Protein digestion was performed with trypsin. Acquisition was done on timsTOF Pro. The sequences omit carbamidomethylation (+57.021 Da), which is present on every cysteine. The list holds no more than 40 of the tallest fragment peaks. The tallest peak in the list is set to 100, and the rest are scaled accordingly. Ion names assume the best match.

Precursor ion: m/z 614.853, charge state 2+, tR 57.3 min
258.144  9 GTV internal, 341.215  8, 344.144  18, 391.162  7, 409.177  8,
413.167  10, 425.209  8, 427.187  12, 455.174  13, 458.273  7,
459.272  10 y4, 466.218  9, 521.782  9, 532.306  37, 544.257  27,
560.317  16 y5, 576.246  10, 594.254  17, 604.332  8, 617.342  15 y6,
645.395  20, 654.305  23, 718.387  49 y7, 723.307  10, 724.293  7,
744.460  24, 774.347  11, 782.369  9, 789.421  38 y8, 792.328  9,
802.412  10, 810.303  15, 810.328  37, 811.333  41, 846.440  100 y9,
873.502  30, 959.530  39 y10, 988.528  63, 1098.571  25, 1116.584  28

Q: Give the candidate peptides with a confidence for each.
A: VGILGATGTVGQR
Chance of being right: 0.99
Likely also present: IQDEVLSQVAK, charge 2, m/z 615.34; its peaks: y6 645.395, y7 744.460, y8 873.502, y9 988.528